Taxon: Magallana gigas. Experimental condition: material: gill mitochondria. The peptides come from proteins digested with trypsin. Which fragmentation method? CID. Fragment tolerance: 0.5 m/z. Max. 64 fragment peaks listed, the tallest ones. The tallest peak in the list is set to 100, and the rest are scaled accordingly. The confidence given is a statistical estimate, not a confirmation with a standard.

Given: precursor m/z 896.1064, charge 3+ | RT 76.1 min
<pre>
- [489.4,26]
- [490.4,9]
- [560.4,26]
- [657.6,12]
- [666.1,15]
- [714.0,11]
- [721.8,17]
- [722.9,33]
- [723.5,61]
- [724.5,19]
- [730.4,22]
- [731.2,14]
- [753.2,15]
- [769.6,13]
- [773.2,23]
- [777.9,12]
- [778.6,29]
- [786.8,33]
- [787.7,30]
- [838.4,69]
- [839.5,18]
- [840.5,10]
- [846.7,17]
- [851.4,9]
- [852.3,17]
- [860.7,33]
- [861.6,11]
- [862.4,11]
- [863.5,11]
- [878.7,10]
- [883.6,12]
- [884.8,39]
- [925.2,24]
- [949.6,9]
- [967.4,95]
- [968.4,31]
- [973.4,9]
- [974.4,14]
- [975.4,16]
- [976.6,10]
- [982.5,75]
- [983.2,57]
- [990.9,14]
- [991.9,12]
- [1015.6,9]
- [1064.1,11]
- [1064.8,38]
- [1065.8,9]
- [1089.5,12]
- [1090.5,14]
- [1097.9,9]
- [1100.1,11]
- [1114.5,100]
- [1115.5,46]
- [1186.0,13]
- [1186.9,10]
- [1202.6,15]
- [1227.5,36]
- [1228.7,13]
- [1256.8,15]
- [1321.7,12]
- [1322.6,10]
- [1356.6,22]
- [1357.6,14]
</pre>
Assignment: [Acetyl]-GSEDKFRINLQELFEDYAWQR (0.99)
Modified residues: acetylation on the N-terminus; Formula: C121H176N32O38; Mass error: +5.6 ppm; Bonds covered: 15 of 20; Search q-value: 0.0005
Interpreted peaks:
y3	489.4
y3+i	490.4
y4	560.4
b11(2+)	666.1
y5	723.5
y5+i	724.5
b12(2+)	730.4
b13(2+)	786.8
y6	838.4
y6+i	839.5
b14(2+)	860.7
b15(2+)	925.2
y7	967.4
y7+i	968.4
b8	975.4
b16(2+)	982.5
y15(2+)	990.9
b17(2+)	1064.1
y16(2+)	1064.8
b9	1089.5
y8	1114.5
y8+i	1115.5
y18(2+)	1186.0
b10	1202.6
y9	1227.5
y9+i	1228.7
b20(2+)	1256.8
y10	1356.6
y10+i	1357.6